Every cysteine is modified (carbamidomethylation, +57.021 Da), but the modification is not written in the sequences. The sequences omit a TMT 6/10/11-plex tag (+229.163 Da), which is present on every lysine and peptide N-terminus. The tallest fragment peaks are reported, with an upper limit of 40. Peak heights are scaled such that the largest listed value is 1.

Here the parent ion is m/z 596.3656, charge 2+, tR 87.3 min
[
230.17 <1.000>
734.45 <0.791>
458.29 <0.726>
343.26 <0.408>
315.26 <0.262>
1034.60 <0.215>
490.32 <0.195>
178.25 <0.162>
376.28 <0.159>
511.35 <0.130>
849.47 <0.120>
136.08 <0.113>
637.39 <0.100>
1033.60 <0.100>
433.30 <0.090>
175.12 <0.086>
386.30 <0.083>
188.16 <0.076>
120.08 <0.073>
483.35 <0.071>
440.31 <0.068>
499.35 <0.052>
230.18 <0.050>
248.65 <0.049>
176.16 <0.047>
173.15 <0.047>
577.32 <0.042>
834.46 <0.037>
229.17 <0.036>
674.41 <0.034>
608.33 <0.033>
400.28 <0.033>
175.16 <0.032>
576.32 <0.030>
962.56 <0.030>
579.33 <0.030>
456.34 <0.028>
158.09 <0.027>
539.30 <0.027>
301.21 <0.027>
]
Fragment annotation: 120.08 Imm-F; 230.17 whole tag; 315.26 a1; 343.26 b1; 376.28 y1; 433.30 y2; 458.29 b2; 490.32 y3; 637.39 y4; 734.45 y5; 849.47 y6
Assignment: LDPFGGK
Probability: 99%
Modified residues: only the fixed ones; Calculated mass: 1190.7065 Da; Matched intensity: 69%; Backbone bonds with an ion: 6 of 6; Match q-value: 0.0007; Source protein: Chromosome segregation ATPase-like protein (Dhaf_2035, B8FRF7); Precursor neutral mass: 1190.717 Da; Residues the ladder does not order: none

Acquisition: Species sampled: Desulfitobacterium hafniense DCB-2. Conditions of this sample: strain: DCB-2; material: cells; extract: OFF-Gel peptide fraction; fraction: 07. Proteins were digested with trypsin. Spectra from Orbitrap Fusion Lumos, fragmentation method HCD.